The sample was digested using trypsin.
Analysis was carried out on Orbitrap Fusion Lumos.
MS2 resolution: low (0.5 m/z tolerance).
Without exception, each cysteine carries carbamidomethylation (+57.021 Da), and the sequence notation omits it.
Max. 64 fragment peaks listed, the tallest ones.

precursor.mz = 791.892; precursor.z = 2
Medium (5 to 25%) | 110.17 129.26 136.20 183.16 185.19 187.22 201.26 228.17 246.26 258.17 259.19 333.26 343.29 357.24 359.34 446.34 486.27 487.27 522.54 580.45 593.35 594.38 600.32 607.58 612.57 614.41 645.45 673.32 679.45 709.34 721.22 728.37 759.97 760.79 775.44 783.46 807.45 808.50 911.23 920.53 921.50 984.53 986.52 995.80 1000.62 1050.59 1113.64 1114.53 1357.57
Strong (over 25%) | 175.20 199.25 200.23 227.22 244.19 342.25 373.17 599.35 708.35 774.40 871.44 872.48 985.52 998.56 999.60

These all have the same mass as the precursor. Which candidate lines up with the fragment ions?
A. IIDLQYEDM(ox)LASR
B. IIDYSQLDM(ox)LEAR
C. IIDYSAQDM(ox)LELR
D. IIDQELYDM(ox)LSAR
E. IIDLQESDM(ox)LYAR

IIDQELYDM(ox)LSAR, option D. A count of matched b and y ions gives 8 for A, 4 for B, 4 for C, 12 for D and 7 for E.

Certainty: 0.99
Marked peaks: {"175.20": "y1", "246.26": "y2", "333.26": "y3", "446.34": "y4", "593.35": "y5", "708.35": "y6", "871.44": "y7", "984.53": "y8", "1113.64": "y9", "227.22": "b2", "342.25": "b3", "599.35": "b5", "199.25": "a2", "136.20": "imm Y", "709.34": "y6+i"}